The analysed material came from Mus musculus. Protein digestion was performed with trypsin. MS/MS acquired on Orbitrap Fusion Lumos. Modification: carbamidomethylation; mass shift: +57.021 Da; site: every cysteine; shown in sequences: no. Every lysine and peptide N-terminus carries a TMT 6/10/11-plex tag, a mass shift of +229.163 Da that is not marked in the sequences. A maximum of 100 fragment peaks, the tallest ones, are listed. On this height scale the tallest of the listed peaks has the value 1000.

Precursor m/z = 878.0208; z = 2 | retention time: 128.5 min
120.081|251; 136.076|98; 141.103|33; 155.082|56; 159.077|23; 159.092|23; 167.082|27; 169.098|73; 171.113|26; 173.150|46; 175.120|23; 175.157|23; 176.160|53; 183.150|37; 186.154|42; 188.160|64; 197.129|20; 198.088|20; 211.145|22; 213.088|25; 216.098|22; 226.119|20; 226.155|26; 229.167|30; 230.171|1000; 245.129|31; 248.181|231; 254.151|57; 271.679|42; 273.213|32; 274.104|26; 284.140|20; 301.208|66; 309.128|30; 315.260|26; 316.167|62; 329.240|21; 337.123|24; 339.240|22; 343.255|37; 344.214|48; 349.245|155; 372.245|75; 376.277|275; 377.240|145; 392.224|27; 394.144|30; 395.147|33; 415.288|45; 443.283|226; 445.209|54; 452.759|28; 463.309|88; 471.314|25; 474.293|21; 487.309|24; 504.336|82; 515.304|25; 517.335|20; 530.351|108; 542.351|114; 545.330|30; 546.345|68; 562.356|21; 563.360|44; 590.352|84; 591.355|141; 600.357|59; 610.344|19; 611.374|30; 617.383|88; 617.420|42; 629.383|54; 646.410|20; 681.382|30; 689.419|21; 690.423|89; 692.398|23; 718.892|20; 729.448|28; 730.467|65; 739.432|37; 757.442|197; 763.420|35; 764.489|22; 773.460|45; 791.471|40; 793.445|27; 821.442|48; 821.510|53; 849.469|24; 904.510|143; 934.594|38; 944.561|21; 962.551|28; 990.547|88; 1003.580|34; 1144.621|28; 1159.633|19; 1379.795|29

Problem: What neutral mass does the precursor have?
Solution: Take the m/z, subtract 1.00728, multiply what remains by 2, and you get 1754.027 Da.

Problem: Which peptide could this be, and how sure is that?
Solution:
1. FPAFELGFLQK (prob. 99%)

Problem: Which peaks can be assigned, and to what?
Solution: 120.081 -> imm F | 230.171 -> tag ion | 349.245 -> a1 | 376.277 -> y1 | 377.240 -> b1 | 474.293 -> b2 | 487.309 -> y2-NH3 | 504.336 -> y2 | 517.335 -> a3 | 545.330 -> b3 | 617.420 -> y3 | 681.382 -> y10-NH3 2+ | 692.398 -> b4 | 764.489 -> y4 | 793.445 -> a5 | 821.442 -> b5 | 821.510 -> y5 | 934.594 -> y6
Probably co-isolated: NVVSQFVSSMSASADVLAM(+15.99)SK (3+, m/z 878.13): 443.283 -> b2 | 463.309 -> y2 | 542.351 -> b3 | 610.344 -> y3 | 629.383 -> b4 | 757.442 -> b5 | 904.510 -> b6 | 1003.580 -> b7